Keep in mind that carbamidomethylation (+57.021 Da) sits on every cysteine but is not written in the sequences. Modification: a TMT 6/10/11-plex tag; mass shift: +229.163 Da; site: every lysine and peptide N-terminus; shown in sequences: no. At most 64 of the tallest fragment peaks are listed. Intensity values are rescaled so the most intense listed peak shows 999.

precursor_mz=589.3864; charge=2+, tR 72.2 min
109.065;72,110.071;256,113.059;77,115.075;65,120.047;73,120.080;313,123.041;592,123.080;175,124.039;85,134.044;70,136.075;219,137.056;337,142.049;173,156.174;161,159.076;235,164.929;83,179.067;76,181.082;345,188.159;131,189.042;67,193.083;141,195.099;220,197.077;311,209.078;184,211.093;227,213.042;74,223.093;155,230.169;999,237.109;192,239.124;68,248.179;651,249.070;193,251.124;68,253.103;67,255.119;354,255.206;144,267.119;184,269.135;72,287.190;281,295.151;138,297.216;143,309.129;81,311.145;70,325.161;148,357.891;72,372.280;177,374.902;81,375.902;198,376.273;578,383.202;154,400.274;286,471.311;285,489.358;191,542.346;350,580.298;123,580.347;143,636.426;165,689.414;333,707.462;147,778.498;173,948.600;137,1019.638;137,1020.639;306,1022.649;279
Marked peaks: imm(F) 120.080; tag ion 230.169; b1+ 287.190; a2+ 372.280; y1+ 376.273; b2+ 400.274; b3+ 471.311; y2+ 489.358; b4+ 542.346; y3+ 636.426; b5+ 689.414; y4+ 707.462; y5+ 778.498
Assignment: GLAAFLK
Conf.: secure, 99%
Chemical formula: C51[13C]8H98N10[15N]2O12; Protein: Splicing factor 3B subunit 1 (Sf3b1, Q99NB9)

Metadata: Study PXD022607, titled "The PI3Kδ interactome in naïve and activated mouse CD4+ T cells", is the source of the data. This sample is of Mus musculus origin. Experimental condition: material: CD4+ T cell blasts; extract: streptavidin affinity purification; mixed: p110δ-AviTag vs control pull-down, unstimulated vs TCR-stimulated. Protein digestion was performed with trypsin. Fragment spectra were generated by HCD and measured on Q Exactive Plus.